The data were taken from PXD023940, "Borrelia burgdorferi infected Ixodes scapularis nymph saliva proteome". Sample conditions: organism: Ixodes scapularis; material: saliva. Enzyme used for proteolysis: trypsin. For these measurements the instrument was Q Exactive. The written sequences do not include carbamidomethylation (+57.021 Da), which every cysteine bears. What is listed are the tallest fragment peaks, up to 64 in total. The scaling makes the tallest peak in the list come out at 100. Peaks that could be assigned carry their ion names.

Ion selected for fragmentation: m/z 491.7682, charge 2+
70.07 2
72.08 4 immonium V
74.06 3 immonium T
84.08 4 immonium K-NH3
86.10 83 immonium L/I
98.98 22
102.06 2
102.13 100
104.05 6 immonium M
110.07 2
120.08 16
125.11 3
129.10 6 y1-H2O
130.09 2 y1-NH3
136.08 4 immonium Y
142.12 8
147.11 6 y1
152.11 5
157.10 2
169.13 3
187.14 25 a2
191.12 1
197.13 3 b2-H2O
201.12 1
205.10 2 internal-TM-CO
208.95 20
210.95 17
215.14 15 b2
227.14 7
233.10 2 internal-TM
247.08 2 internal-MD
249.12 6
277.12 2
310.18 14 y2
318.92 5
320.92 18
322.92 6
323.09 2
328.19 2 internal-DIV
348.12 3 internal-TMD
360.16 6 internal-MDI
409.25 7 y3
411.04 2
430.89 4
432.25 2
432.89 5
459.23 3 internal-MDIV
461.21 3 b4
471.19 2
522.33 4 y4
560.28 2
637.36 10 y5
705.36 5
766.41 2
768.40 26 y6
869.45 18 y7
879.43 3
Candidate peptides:
* LTMDIVYK (confidence 99%)
Mods: none | Calculated monoisotopic mass: 981.5205 Da | Intensity explained: 49% | Cleavages seen: 7 of 7 | Protein match: Hemelipoglycoprotein, putative (IscW_ISCW012424, B7QGE3) | Neutral mass: 981.522 Da | Residues whose order the peaks leave open: none